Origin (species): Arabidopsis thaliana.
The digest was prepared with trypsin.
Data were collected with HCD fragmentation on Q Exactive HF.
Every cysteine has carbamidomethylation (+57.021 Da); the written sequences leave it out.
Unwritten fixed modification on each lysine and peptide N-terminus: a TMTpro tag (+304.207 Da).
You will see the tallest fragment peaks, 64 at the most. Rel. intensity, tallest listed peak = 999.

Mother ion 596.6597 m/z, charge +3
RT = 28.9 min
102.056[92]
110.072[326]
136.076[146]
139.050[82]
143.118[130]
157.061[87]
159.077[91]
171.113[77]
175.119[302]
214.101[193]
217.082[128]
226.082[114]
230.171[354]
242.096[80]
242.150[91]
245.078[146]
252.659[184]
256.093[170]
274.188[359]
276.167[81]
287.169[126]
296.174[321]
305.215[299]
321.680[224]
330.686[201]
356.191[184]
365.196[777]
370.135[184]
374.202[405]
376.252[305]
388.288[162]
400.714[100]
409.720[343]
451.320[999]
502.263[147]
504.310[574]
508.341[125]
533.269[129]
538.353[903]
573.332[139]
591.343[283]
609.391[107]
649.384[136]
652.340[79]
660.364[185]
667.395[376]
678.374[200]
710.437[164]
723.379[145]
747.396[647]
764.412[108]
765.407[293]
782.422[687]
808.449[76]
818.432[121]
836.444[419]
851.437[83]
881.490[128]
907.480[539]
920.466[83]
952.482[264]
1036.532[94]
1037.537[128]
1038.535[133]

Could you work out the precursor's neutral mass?
By the relation M = (m/z − 1.00728) × 3, M is 1786.957 Da.

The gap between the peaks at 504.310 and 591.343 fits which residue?
Taking the difference yields 87.033, in agreement with serine (S), residue mass 87.032.

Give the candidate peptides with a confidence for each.
AQSSSAAVDESK (prob. 99%)

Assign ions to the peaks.
102.056 imm(E), 143.118 int(AV-CO), 159.077 int(SA), 171.113 int(AV), 217.082 int(ES), 242.150 int(AAV), 245.078 int(DE), 305.215 whole tag, 376.252 b1, 451.320 y1, 504.310 b2, 538.353 y2, 573.332 b3-H2O, 591.343 b3, 649.384 y3-H2O, 660.364 b4-H2O, 667.395 y3, 678.374 b4, 747.396 b5-H2O, 764.412 y4-H2O, 765.407 b5, 782.422 y4, 808.449 a6, 818.432 b6-H2O, 836.444 b6, 881.490 y5, 907.480 b7

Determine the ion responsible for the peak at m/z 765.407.
That peak, m/z 765.407, is b5: the first 5 residues (AQSSS), charge 1+.

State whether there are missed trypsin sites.
None present.